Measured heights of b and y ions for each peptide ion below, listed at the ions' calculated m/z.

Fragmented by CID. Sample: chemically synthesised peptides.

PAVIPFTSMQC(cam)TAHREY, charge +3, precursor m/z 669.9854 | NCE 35
234.116 1% [y3++], 268.166 10% [b3], 302.646 1% [y4++], 311.124 1% [y2], 338.164 1% [y5++],
381.250 5% [b4], 467.225 1% [y3], 478.302 1% [b5], 532.733 1% [y8++], 598.253 1% [y9++],
604.284 4% [y4], 625.371 2% [b6], 675.321 1% [y5], 692.293 2% [y11++], 726.419 1% [b7],
765.827 2% [y12++], 771.366 1% [b14++], 776.369 1% [y6], 813.451 1% [b8], 814.353 100% [y13++],
849.416 1% [b15++], 870.895 20% [y14++], 920.429 31% [y15++], 936.399 1% [y7], 944.491 1% [b9],
955.948 8% [y16++], 1064.458 1% [y8], 1072.550 1% [b10], 1195.498 1% [y9], 1232.580 1% [b11],
1282.530 1% [y10], 1333.628 1% [b12], 1383.578 1% [y11], 1404.665 1% [b13], 1530.646 1% [y12],
1627.699 1% [y13]

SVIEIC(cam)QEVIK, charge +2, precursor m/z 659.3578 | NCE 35
187.108 1% [b2], 260.197 8% [y2], 300.192 8% [b3], 359.265 8% [y3], 388.702 1% [y6++],
429.234 18% [b4], 445.244 2% [y7++], 488.308 11% [y4], 509.766 2% [y8++], 542.318 15% [b5],
566.308 100% [y9++], 615.842 1% [y10++], 616.366 12% [y5], 702.349 5% [b6], 776.397 57% [y6],
830.408 5% [b7], 889.481 40% [y7], 959.450 8% [b8], 1018.524 42% [y8], 1058.519 15% [b9],
1131.608 14% [y9], 1171.603 23% [b10]

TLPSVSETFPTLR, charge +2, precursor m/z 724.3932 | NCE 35
215.139 4% [b2], 288.203 1% [y2], 312.192 1% [b3], 389.251 3% [y3], 399.224 2% [b4],
432.235 1% [y7++], 475.751 1% [y8++], 486.303 98% [y4], 498.292 12% [b5], 525.285 1% [y9++],
568.801 1% [y10++], 585.324 7% [b6], 633.372 55% [y5], 673.869 5% [y12++], 714.367 10% [b7],
734.420 36% [y6], 815.415 17% [b8], 863.462 25% [y7], 950.494 100% [y8], 962.483 29% [b9],
1049.563 14% [y9], 1059.536 4% [b10], 1136.595 8% [y10], 1160.583 1% [b11], 1233.647 43% [y11],
1273.667 4% [b12]

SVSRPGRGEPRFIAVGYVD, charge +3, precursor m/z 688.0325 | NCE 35
233.113 5% [y2], 264.150 1% [b5++], 274.140 1% [b3], 370.712 11% [b7++], 396.177 1% [y3],
399.222 5% [b8++], 430.241 7% [b4], 453.198 1% [y4], 463.744 87% [b9++], 512.270 2% [b10++],
520.282 1% [y9++], 527.294 1% [b5], 552.266 1% [y5], 568.809 1% [y10++], 584.315 1% [b6],
590.321 8% [b11++], 623.304 4% [y6], 720.397 6% [b13++], 736.388 3% [y7], 740.416 3% [b7],
755.916 10% [b14++], 768.402 2% [y14++], 797.438 17% [b8], 805.450 9% [b15++], 816.928 22% [y15++],
833.960 45% [b16++], 883.456 2% [y8], 894.979 6% [y16++], 915.492 100% [b17++], 926.480 3% [b9],
938.495 3% [y17++], 965.026 6% [b18++], 1023.533 1% [b10], 1039.557 1% [y9], 1136.610 37% [y10],
1179.634 1% [b11], 1265.652 1% [y11], 1322.674 4% [y12], 1326.703 1% [b12], 1632.849 1% [y15]

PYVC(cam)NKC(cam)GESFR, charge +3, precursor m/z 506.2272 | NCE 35
175.119 2% [y1], 205.113 1% [y3++], 261.123 21% [b2], 298.145 1% [y5++], 322.187 2% [y2],
360.192 8% [b3], 378.161 7% [y6++], 381.684 1% [b6++], 409.219 10% [y3], 442.208 4% [y7++],
461.699 4% [b7++], 490.210 4% [b8++], 520.222 4% [b4], 538.262 5% [y4], 554.731 2% [b9++],
579.245 28% [y9++], 595.283 21% [y5], 598.247 1% [b10++], 628.779 100% [y10++], 634.265 4% [b5],
671.781 1% [b11++], 710.311 70% [y11++], 755.314 19% [y6], 762.360 7% [b6], 883.409 3% [y7],
922.391 1% [b7], 979.412 1% [b8], 997.452 2% [y8], 1108.455 1% [b9], 1157.483 1% [y9],
1195.487 1% [b10]

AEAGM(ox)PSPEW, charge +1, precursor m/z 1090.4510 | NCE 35
329.146 1% [b4], 334.140 1% [y2], 431.193 36% [y3], 476.181 6% [b5], 518.225 3% [y4],
573.234 1% [b6], 615.277 100% [y5], 660.266 23% [b7], 757.319 1% [b8], 762.313 4% [y6],
819.334 7% [y7], 886.361 32% [b9], 890.371 20% [y8], 1019.414 1% [y9]

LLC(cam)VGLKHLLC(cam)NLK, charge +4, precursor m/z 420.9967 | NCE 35
147.113 2% [y1], 227.175 8% [b2], 260.197 3% [y2], 324.181 3% [y5++], 374.240 5% [y3],
380.230 3% [y9+++], 380.723 3% [y6++], 383.239 9% [b10+++], 387.206 3% [b3], 399.238 9% [y10+++],
432.260 1% [y11+++], 436.582 1% [b11+++], 449.252 3% [y7++], 461.271 6% [b8++], 485.604 89% [y12+++],
486.274 34% [b4], 512.291 4% [b13+++], 513.300 3% [y8++], 517.813 10% [b9++], 523.299 100% [y13+++],
534.270 8% [y4], 543.296 17% [b5], 569.842 2% [y9++], 574.355 8% [b10++], 598.353 9% [y10++],
647.887 6% [y11++], 654.370 1% [b11++], 656.380 41% [b6], 711.391 5% [b12++], 727.902 2% [y12++],
760.439 1% [y6], 767.933 1% [b13++], 784.444 1% [y13++], 784.475 1% [b7], 897.497 1% [y7],
921.534 1% [b8], 1025.592 1% [y8], 1034.618 1% [b9]